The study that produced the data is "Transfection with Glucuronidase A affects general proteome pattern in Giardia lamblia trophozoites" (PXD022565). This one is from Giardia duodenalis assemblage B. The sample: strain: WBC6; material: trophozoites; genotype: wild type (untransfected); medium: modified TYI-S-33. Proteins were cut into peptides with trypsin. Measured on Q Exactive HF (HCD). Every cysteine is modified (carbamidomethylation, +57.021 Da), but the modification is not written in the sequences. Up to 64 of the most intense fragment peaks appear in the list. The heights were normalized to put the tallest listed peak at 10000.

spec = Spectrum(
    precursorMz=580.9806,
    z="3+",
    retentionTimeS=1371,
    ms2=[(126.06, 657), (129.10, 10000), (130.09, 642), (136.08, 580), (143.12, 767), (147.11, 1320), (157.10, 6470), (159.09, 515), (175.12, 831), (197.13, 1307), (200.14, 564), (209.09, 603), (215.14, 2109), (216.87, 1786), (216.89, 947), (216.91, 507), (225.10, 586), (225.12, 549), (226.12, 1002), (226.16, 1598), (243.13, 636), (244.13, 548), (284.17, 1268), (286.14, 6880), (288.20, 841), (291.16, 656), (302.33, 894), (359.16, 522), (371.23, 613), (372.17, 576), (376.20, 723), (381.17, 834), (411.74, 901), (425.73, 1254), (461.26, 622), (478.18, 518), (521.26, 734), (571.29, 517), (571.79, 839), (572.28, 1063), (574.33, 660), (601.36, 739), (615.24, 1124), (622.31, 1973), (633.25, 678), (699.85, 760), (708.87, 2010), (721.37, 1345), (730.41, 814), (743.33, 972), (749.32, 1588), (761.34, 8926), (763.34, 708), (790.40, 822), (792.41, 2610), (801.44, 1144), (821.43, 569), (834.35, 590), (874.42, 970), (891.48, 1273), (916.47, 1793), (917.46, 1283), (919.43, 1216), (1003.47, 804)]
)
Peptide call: VPKPGHSFVAVTTEGSK
Confidence: confident
Runners-up: none
Theoretical neutral mass: 1739.9206 Da
Error: -0.4 ppm
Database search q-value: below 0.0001
Matched peaks: y1-H2O at 129.10, y1-NH3 at 130.09, y1 at 147.11, b2 at 197.13, y3 at 291.16, b8^2 at 425.73, y5 at 521.26, y6 at 622.31, y14-H2O^2 at 699.85, y14^2 at 708.87, y7 at 721.37, y8 at 792.41, y16^2 at 821.43, y9 at 891.48
Probably co-isolated: GVEIPCGYHK, 2+, precursor 580.28. Ions: b2 at 157.10, y2 at 284.17, b3 at 286.14, y6 at 761.34, y7 at 874.42, y8 at 1003.47